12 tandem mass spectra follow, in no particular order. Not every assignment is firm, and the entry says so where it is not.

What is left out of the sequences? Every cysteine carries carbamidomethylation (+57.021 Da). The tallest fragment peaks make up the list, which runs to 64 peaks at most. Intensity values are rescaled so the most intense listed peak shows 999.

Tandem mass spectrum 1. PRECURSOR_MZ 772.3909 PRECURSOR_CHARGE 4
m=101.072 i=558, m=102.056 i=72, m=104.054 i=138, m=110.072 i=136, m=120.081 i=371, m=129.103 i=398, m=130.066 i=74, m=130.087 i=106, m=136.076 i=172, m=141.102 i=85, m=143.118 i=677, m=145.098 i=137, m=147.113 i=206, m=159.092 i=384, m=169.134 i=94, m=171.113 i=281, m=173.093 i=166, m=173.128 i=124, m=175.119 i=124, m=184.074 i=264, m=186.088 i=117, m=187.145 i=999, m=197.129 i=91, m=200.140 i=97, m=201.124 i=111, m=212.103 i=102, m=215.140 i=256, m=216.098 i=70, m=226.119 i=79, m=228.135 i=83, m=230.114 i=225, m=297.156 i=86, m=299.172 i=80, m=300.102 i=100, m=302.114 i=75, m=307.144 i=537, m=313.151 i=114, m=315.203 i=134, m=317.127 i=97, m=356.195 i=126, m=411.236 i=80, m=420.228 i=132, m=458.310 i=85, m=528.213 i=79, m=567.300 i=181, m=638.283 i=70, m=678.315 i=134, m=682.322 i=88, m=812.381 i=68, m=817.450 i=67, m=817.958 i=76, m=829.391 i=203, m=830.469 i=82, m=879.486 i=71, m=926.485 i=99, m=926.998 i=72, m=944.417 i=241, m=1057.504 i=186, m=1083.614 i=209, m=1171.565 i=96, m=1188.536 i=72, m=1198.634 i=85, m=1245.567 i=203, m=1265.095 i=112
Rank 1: TITAGIWDMEDFAGIKHDGPVSGEVILGR selected as M+2, 90%
Molecular formula: C137H214N36O43S | Bonds covered: 8 of 28 | Taxon: Neurospora crassa
Matched peaks:
mz,ion
102.056,immonium E
104.054,immonium M
110.072,immonium H
120.081,immonium F
159.092,immonium W
175.119,y_1
187.145,a_2
197.129,b_2-H2O
212.103,internal TAG-H2O
215.140,b_2
230.114,internal TAG
458.310,y_4
817.450,y_16++
817.958,y_16++ iso1
830.469,y_8
1083.614,y_11
1171.565,b_22++
1198.634,y_12

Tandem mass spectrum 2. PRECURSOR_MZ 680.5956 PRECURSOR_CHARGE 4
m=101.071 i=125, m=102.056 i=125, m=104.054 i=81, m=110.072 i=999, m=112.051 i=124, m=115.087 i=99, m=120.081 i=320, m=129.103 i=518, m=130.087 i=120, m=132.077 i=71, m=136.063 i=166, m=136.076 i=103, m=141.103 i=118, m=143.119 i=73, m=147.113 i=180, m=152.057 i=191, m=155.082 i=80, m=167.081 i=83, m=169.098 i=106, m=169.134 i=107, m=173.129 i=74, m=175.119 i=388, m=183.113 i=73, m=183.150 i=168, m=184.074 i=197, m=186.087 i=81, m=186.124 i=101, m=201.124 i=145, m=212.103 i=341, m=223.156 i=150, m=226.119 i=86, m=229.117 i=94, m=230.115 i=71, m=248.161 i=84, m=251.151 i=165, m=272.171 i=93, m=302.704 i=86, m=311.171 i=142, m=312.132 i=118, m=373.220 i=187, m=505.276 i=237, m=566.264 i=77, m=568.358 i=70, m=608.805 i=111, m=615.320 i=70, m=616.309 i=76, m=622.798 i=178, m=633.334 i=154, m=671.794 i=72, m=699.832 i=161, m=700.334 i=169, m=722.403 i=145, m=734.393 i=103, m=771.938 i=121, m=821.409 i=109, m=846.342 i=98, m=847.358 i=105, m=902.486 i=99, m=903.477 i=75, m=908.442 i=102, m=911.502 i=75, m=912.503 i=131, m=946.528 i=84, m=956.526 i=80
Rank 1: NQS[Phospho]LSANAPNVVLTDKVRPEWATK selected as M+1, 60%; NQSLS[Phospho]ANAPNVVLTDKVRPEWATK selected as M+1, 25%; none of these, 15%
Taxon: Neurospora crassa
Matched peaks under the best match:
mz,ion
101.071,immonium Q
102.056,immonium E
129.103,y_1-H2O
130.087,y_1-NH3
147.113,y_1
248.161,y_2
312.132,b_3-H3PO4
505.276,y_4
616.309,y_5-H2O
722.403,y_12++
771.938,y_13++

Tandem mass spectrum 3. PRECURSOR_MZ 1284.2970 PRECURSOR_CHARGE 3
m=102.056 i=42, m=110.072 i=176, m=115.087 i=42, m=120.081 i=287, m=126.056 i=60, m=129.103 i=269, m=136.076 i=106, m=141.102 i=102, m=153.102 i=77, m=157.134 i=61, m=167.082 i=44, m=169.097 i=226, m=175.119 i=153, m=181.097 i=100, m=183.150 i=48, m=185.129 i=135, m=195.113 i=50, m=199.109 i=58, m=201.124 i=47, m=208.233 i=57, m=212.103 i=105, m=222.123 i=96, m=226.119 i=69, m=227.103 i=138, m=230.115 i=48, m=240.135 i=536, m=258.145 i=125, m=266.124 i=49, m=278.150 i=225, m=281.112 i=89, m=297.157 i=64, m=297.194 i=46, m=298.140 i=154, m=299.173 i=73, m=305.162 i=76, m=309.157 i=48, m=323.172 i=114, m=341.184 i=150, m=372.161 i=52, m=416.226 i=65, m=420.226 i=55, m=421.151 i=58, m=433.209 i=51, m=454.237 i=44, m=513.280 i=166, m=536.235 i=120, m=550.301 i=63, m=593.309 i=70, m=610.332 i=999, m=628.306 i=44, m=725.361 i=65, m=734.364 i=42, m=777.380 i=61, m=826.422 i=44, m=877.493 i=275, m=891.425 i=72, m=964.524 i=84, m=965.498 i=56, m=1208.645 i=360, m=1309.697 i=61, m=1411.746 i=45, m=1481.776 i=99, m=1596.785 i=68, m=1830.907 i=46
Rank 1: EKT[Phospho]PPPEDAAVNPLHQTLAYDATTPFSPGLPPPSGR selected as M+2, 90%
Molecular formula: C169H259N44O57P | Bonds covered: 11 of 35 | Taxon: Neurospora crassa
Matched peaks:
mz,ion
102.056,a_1
110.072,immonium H
120.081,immonium F
136.076,immonium Y
157.134,internal LA-CO
175.119,y_1
181.097,internal TP-H2O
185.129,internal LA
195.113,internal PP
199.109,internal TP
212.103,internal NP
227.103,internal PE
230.115,internal QT
240.135,b_2-H2O
258.145,b_2
266.124,internal HQ
297.157,y_6-NH3++
341.184,b_3-H3PO4
416.226,y_4
421.151,b_3-H2O
433.209,internal TPFS
513.280,y_5
536.235,internal PPPED
593.309,y_6-NH3
610.332,y_6
877.493,y_9
964.524,y_10
1208.645,y_12
1309.697,y_13
1481.776,y_15
1830.907,y_18

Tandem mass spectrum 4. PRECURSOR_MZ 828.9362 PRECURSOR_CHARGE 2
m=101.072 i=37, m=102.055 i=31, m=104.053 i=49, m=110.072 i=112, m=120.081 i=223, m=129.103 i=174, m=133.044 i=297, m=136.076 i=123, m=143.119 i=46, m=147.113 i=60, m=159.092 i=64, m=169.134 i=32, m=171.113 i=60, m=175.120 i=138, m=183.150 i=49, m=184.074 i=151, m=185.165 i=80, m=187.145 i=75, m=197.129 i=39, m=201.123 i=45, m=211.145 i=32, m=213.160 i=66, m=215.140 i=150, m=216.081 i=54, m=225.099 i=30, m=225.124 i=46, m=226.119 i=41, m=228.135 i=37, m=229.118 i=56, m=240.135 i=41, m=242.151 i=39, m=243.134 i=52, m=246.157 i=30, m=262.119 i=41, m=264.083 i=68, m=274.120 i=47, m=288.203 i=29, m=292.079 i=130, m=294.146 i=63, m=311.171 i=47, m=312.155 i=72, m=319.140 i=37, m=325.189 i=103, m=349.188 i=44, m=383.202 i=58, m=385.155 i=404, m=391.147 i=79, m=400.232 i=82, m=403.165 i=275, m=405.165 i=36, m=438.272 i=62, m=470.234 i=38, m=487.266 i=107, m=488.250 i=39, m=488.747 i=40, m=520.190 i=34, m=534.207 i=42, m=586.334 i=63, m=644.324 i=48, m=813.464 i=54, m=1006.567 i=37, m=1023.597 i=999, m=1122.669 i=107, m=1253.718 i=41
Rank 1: ELCMVPLNIVSPQR selected as M+1, 99%
Molecular formula: C71H122N20O21S2 | Bonds covered: 9 of 13 | Taxon: Neurospora crassa
Matched peaks:
mz,ion
101.072,immonium Q
102.055,a_1
104.053,immonium M
133.044,immonium C(cam)
169.134,internal VP-CO
175.120,y_1
183.150,internal PL-CO
185.165,internal IV-CO
197.129,internal VP
211.145,internal PL
213.160,internal IV
215.140,a_2
225.124,b_2-H2O
226.119,internal PQ
228.135,internal LN
243.134,b_2
264.083,internal CM-CO
292.079,internal CM
325.189,internal PLN
383.202,y_3-NH3
385.155,b_3-H2O
391.147,internal CMV
400.232,y_3
403.165,b_3
405.165,internal LCM
438.272,internal PLNI
470.234,y_4-NH3
487.266,y_4
534.207,b_4
586.334,y_5
813.464,y_7
1006.567,y_9-NH3
1023.597,y_9
1122.669,y_10
1253.718,y_11

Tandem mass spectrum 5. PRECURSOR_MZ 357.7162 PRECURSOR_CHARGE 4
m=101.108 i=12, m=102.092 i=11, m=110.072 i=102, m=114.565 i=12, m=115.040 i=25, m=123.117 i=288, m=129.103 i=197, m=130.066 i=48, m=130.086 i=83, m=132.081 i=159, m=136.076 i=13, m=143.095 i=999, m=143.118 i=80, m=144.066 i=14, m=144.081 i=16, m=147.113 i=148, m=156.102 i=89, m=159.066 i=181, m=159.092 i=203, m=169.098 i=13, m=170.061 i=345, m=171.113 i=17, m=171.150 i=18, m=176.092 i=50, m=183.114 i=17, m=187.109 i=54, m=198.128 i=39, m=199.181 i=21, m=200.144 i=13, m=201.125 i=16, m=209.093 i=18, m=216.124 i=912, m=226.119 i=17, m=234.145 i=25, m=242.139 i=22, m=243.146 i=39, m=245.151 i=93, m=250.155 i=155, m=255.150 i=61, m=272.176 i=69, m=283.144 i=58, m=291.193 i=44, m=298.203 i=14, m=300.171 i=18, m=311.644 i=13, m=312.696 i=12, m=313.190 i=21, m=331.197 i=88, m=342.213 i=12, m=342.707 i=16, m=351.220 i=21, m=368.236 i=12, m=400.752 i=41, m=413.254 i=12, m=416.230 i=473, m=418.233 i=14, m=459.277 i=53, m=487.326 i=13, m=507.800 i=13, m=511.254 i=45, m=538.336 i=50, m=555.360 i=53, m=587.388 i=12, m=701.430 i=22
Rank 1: WILDVVNKKPSK selected as M+1, 90%
Molecular formula: C67H111N17O17 | Bonds covered: 8 of 11 | Taxon: Neurospora crassa
Matched peaks:
mz,ion
101.108,immonium K
129.103,y_1-H2O
130.086,y_1-NH3
147.113,y_1
159.092,immonium W
234.145,y_2
272.176,a_2
300.171,b_2
313.190,y_3-H2O
331.197,y_3
342.213,y_6-H2O++
342.707,y_6-NH3++
351.220,y_6++
400.752,y_7++
413.254,b_3
507.800,y_9++
587.388,y_5
701.430,y_6

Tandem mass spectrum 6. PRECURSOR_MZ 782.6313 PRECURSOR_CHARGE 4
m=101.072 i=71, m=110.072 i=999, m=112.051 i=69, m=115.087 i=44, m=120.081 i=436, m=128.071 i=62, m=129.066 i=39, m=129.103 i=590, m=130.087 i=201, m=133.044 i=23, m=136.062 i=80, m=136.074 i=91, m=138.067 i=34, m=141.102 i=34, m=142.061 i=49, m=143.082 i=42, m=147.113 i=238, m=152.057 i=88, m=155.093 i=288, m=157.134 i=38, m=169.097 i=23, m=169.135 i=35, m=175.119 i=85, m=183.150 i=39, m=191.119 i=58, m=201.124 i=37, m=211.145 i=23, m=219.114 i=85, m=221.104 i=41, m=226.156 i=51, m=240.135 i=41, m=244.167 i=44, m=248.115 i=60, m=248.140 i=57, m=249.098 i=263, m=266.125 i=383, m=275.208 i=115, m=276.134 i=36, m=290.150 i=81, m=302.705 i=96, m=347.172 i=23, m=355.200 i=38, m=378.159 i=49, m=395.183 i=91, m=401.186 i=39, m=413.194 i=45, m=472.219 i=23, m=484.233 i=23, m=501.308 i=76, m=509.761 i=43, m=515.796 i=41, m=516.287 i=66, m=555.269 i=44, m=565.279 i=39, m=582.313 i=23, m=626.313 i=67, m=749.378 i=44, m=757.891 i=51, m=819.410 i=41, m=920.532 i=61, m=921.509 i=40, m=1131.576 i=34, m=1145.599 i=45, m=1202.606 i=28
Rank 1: HQFAAALCELRPNQLDDQPPRS[Phospho]PEKK selected as M+2, 85%; none of these, 15%
Molecular formula: C131H210N41O44PS | Bonds covered: 9 of 25 | Taxon: Neurospora crassa
Matched peaks:
mz,ion
101.072,immonium Q
110.072,immonium H
115.087,internal AA-CO
120.081,immonium F
129.103,y_1-H2O
130.087,y_1-NH3
133.044,immonium C(cam)
143.082,internal AA
147.113,y_1
191.119,internal FA-CO
219.114,internal FA
248.115,b_2-H2O
248.140,internal QF-CO
249.098,b_2-NH3
266.125,b_2
275.208,y_2
276.134,internal QF
290.150,internal FAA
347.172,internal QFA
355.200,internal PEK
395.183,b_3-H2O
413.194,b_3
484.233,b_4
501.308,y_4
509.761,y_8++
555.269,b_5
565.279,y_9-NH3++
582.313,y_10-H3PO4++
626.313,b_6
920.532,y_8-H3PO4

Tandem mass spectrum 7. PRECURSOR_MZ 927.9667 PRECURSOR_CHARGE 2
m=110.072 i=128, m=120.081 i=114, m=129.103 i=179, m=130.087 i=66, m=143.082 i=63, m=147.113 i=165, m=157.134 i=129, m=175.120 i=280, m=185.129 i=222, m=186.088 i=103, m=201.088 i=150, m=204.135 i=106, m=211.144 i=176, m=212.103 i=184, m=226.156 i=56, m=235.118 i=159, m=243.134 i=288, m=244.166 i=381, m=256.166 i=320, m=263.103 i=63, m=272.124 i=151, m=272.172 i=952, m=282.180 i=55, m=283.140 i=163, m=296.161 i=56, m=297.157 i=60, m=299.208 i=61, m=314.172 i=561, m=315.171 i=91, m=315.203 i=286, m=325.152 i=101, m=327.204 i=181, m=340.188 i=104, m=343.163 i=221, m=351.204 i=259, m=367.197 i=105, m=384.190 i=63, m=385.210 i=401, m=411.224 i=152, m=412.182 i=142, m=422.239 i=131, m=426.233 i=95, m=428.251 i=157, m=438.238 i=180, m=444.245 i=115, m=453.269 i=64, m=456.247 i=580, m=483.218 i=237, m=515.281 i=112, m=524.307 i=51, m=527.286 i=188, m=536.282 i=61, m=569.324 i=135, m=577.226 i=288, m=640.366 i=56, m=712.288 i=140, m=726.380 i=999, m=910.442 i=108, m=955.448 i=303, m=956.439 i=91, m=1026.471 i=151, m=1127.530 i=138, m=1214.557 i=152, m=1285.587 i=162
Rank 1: AALEAIASTAGGDPNAEAPK selected as M+1, 99%
Molecular formula: C78H128N22O30 | Bonds covered: 15 of 19 | Taxon: Neurospora crassa
Matched peaks:
mz,ion
129.103,y_1-H2O
130.087,y_1-NH3
143.082,b_2
147.113,y_1
157.134,internal AL-CO
185.129,internal AL
186.088,internal NA
201.088,internal EA
212.103,internal PN
226.156,y_2-H2O
243.134,internal LE
244.166,y_2
256.166,b_3
272.124,internal AEA
283.140,internal PNA
296.161,internal ALE-H2O
314.172,internal ALE
315.203,y_3
367.197,b_4-H2O
385.210,b_4
412.182,internal PNAE
426.233,y_4-H2O
428.251,a_5
438.238,b_5-H2O
444.245,y_4
456.247,b_5
483.218,internal PNAEA
515.281,y_5
569.324,b_6
640.366,b_7
726.380,y_7
955.448,y_10
1026.471,y_11
1127.530,y_12
1214.557,y_13
1285.587,y_14

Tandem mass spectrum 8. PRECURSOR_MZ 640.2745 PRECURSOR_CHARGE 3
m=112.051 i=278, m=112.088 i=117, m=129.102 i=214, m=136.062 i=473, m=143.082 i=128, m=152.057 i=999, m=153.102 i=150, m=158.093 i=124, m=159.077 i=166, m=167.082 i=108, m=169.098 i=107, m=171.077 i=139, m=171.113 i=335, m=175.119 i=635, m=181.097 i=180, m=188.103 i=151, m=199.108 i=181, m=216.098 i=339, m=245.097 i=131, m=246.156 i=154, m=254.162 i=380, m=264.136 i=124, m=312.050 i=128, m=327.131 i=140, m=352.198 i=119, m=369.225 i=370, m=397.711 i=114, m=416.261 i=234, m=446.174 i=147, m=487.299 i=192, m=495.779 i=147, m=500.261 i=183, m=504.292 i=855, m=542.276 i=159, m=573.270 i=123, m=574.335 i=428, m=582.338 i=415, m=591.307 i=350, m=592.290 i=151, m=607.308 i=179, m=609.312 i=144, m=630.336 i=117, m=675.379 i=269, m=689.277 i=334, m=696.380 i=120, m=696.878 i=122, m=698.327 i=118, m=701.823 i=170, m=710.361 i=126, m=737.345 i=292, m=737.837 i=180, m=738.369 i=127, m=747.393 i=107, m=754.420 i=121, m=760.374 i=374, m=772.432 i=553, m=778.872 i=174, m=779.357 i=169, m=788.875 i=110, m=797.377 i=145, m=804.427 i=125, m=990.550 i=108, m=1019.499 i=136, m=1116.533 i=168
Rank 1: TPM[Oxidation]ASGGSDRT[Phospho]PAWGSSR selected as M+2, 80%; TPM[Oxidation]AS[Phospho]GGSDRTPAWGSSR selected as M+2, 10%; none of these, 10%
Taxon: Neurospora crassa
Matched peaks under the best match:
mz,ion
112.088,immonium R-NH3
158.093,y_1-NH3
171.113,a_2
175.119,y_1
181.097,b_2-H2O
199.108,b_2
500.261,y_9-H3PO4++
592.290,y_5
701.823,y_14-H3PO4++
737.345,y_15-H3PO4++
760.374,y_7

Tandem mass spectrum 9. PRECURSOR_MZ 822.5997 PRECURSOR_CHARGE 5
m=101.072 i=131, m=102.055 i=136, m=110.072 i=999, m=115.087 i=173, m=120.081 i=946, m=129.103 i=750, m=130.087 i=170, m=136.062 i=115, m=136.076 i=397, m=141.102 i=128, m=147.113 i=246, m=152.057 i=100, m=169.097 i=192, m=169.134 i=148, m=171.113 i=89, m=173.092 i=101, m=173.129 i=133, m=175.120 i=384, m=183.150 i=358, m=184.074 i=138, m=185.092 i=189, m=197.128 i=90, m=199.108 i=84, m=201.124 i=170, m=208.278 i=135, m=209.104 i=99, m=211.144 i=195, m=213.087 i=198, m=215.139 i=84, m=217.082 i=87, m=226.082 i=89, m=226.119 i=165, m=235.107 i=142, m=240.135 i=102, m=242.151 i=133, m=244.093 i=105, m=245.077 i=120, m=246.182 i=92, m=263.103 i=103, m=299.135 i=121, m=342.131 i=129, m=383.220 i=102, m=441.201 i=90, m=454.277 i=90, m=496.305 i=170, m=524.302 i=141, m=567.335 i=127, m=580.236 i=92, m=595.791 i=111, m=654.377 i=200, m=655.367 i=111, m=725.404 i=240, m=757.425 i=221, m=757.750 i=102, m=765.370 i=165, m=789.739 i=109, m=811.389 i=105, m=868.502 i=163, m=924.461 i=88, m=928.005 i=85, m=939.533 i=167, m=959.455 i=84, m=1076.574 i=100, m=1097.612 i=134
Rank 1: LPDEVMRT[Phospho]PVST[Phospho]PSNEPLESSHLLQLHATAIEAHVK selected as M+2, 40%; LPDEVMRT[Phospho]PVS[Phospho]TPSNEPLESSHLLQLHATAIEAHVK selected as M+2, 15%; LPDEVMRT[Phospho]PVSTPS[Phospho]NEPLESSHLLQLHATAIEAHVK selected as M+2, 15%; LPDEVMRTPVS[Phospho]T[Phospho]PSNEPLESSHLLQLHATAIEAHVK selected as M+2, 5%; none of these, 25%
Matched peaks under the best match:
mz,ion
101.072,immonium Q
102.055,immonium E
110.072,immonium H
129.103,y_1-H2O
130.087,y_1-NH3
147.113,y_1
183.150,a_2
211.144,b_2
246.182,y_2
299.135,internal PSN
342.131,internal PDE
441.201,internal PDEV
454.277,y_4
868.502,y_8
924.461,b_8-H3PO4
928.005,y_17++
939.533,y_9
1076.574,y_10
1097.612,y_20++

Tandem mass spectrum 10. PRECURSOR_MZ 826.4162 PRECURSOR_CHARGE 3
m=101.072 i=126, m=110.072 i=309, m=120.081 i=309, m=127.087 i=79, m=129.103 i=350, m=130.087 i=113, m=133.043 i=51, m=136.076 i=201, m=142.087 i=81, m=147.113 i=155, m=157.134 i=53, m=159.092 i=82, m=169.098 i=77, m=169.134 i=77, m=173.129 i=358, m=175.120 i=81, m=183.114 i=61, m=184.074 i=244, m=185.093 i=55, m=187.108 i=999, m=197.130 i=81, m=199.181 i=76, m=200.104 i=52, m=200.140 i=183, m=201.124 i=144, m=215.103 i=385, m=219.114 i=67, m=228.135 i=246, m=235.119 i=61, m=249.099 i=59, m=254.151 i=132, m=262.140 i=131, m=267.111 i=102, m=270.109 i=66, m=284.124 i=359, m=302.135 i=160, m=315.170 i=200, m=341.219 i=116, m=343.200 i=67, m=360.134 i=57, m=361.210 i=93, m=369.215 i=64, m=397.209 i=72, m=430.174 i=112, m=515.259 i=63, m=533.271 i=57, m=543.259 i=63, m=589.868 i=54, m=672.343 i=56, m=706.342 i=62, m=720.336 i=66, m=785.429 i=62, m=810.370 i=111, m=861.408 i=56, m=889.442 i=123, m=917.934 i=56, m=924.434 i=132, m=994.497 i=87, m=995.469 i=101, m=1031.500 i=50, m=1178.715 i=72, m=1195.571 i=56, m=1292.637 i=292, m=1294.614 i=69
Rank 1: DVSINILYEHPSLAGFCAQVDK selected as M+1, 98%
Molecular formula: C110H170N28O35S | Bonds covered: 14 of 21 | Taxon: Neurospora crassa
Matched peaks:
mz,ion
101.072,immonium Q
110.072,immonium H
120.081,immonium F
129.103,y_1-H2O
130.087,y_1-NH3
133.043,immonium C(cam)
136.076,immonium Y
147.113,y_1
173.129,internal SI-CO
183.114,internal SI-H2O
185.093,internal PS
187.108,a_2
200.104,internal AQ
200.140,internal IN-CO
201.124,internal SI
215.103,b_2
228.135,internal IN
235.119,internal HP
249.099,internal EH-H2O
262.140,y_2
267.111,internal EH
284.124,b_3-H2O
302.135,b_3
341.219,internal INI
343.200,y_3-H2O
360.134,internal CAQ
361.210,y_3
369.215,internal PSLA
397.209,b_4-H2O
430.174,internal YEH
543.259,internal LYEH
706.342,y_13-H2O++
720.336,y_6
861.408,y_15++
917.934,y_16++
924.434,y_8
994.497,b_18++
995.469,y_9
1031.500,y_18++
1195.571,y_11
1292.637,y_12

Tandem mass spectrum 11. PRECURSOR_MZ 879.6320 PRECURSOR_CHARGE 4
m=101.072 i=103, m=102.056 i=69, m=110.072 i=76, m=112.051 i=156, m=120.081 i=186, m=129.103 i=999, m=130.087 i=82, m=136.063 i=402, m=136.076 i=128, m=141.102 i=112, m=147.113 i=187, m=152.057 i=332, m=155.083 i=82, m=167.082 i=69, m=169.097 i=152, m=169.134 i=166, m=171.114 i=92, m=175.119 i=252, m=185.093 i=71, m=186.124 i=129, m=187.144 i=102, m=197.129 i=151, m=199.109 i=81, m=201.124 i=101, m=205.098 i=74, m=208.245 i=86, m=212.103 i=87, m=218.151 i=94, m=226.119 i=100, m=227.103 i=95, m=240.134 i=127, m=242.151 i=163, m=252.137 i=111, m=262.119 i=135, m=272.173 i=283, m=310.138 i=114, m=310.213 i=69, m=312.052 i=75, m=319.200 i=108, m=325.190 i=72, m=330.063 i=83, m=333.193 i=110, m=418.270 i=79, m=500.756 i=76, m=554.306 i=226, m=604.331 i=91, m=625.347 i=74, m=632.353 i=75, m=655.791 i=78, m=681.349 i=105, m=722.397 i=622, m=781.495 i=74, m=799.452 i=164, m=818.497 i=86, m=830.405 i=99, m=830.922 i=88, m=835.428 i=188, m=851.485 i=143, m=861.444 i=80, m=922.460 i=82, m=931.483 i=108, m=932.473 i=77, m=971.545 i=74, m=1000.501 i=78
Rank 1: KS[Phospho]PVLEDDDLESDGDDKMVS[Phospho]EAEKPAPANPR selected as M+1, 25%; KSPVLEDDDLES[Phospho]DGDDKMVS[Phospho]EAEKPAPANPR selected as M+1, 25%; KS[Phospho]PVLEDDDLES[Phospho]DGDDKMVSEAEKPAPANPR selected as M+1, 10%; none of these, 40%
Matched peaks under the best match:
mz,ion
102.056,immonium E
175.119,y_1
272.173,y_2
554.306,y_5
625.347,y_6
722.397,y_7
861.444,y_16-H3PO4++

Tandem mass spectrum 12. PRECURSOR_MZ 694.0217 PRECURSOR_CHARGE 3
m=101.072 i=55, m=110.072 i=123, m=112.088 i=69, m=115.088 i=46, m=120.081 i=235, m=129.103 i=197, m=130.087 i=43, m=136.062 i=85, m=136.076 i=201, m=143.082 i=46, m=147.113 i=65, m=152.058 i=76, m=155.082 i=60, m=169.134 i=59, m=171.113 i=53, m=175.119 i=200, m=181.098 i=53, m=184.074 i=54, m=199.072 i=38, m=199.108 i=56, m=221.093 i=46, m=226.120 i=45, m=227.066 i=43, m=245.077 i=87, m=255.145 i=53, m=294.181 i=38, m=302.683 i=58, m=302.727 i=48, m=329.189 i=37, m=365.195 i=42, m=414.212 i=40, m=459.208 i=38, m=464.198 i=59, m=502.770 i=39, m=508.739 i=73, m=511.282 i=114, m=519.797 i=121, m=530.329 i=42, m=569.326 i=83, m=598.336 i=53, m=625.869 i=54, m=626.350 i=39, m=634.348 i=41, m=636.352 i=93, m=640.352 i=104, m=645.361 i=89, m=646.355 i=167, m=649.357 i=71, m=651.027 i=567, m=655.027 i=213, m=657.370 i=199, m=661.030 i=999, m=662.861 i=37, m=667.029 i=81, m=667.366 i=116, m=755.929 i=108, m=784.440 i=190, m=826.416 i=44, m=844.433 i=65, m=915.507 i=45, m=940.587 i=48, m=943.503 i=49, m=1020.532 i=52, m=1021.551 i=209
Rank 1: T[Phospho]SSRGPYLVPQRPGLNTR selected as M+1, 40%; TS[Phospho]SRGPYLVPQRPGLNTR selected as M+1, 30%; TSS[Phospho]RGPYLVPQRPGLNTR selected as M+1, 20%
Taxon: Neurospora crassa
Matched peaks under the best match:
mz,ion
101.072,immonium Q
112.088,immonium R-NH3
136.076,immonium Y
155.082,internal GP
171.113,internal GL
175.119,y_1
226.120,internal PQ
329.189,y_6++
414.212,b_4-H3PO4
511.282,y_9-NH3++
519.797,y_9++
569.326,y_10++
625.869,y_11++
640.352,y_6-NH3
657.370,y_6
661.030,precursor-H3PO4+++
662.861,b_12-H3PO4++
755.929,y_13++
784.440,y_14++
844.433,b_8-H3PO4
943.503,b_9-H3PO4
1021.551,y_9-NH3

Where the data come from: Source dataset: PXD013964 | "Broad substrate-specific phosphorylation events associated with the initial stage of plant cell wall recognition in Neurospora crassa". The sample material stems from Neurospora crassa. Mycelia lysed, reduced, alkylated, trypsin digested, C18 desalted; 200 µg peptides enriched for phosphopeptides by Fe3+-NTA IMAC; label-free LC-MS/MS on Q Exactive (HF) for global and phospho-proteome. Protease used: trypsin.